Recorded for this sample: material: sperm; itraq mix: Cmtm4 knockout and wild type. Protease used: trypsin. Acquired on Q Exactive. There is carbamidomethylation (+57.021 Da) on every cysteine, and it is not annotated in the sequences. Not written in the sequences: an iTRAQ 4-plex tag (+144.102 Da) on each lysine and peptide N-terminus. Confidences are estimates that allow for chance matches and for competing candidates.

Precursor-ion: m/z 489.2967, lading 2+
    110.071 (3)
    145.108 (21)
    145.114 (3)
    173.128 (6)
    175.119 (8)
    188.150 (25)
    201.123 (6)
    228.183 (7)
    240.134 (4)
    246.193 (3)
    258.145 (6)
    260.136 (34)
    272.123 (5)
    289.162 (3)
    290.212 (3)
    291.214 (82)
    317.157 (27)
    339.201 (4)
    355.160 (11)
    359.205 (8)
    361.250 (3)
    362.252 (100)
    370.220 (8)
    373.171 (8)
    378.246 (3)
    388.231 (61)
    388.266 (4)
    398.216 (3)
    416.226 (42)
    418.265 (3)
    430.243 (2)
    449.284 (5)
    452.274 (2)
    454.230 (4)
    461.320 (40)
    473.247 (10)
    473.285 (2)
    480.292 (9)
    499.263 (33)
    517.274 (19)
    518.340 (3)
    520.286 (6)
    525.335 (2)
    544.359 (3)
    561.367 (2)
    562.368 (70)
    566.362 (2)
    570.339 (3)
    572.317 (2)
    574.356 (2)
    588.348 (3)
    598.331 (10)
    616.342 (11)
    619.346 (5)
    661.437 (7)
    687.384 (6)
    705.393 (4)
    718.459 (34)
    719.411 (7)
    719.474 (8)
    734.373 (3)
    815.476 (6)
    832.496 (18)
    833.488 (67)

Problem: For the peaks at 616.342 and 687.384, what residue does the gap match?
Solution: Gap: 71.042 | Match: alanine (A) | Residue mass: 71.037

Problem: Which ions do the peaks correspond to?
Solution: 145.108 = whole tag, 173.128 = internal VT-CO, 201.123 = internal VT, 240.134 = internal GVT-H2O, 258.145 = internal GVT, 260.136 = b1, 289.162 = a2, 291.214 = y1, 317.157 = b2, 362.252 = y2, 388.231 = a3, 398.216 = b3-H2O, 416.226 = b3, 461.320 = y3, 480.292 = p-H2O^2, 499.263 = b4-H2O, 517.274 = b4, 544.359 = y4-H2O, 562.368 = y4, 588.348 = a5, 598.331 = b5-H2O, 616.342 = b5, 661.437 = y5, 687.384 = b6, 718.459 = y6

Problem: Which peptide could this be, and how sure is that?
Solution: DGVTVAK (0.99)

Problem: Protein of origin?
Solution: 60 kDa heat shock protein, mitochondrial (Hspd1, P63038), residues 76 to 82.